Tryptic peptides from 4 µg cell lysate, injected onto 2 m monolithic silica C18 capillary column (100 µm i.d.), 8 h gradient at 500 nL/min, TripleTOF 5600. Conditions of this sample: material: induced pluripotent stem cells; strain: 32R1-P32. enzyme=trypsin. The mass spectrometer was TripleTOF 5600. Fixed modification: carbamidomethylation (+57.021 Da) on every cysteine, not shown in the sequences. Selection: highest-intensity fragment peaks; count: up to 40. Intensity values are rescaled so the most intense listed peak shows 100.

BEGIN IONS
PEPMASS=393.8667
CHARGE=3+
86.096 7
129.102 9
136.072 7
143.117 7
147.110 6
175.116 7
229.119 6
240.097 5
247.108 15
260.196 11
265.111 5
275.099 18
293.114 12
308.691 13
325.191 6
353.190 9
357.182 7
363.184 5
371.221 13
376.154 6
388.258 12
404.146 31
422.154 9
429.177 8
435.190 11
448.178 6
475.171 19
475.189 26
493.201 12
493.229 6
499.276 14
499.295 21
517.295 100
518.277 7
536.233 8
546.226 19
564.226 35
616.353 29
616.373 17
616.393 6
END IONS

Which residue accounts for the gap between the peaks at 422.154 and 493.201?
gap=71.047; residue=alanine (A); residue mass=71.037

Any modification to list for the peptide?
No, there is none to report.

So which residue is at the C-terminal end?
Lysine, symbol K.

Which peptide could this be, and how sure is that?
- EYEAAVEQLK - 99%

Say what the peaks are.
86.096 -> L/I immonium | 129.102 -> y1-H2O | 147.110 -> y1 | 229.119 -> int(VE) | 260.196 -> y2 | 275.099 -> b2-H2O | 293.114 -> b2 | 308.691 -> y5(2+) | 388.258 -> y3 | 404.146 -> b3-H2O | 422.154 -> b3 | 435.190 -> int(YEAA) | 475.189 -> b4-H2O | 493.201 -> b4 | 499.295 -> y4-H2O | 517.295 -> y4 | 536.233 -> a5 | 546.226 -> b5-H2O | 564.226 -> b5 | 616.373 -> y5

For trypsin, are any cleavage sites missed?
Missed sites: 0.

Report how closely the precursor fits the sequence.
The computed m/z is 393.8679; the error is therefore -3.1 ppm.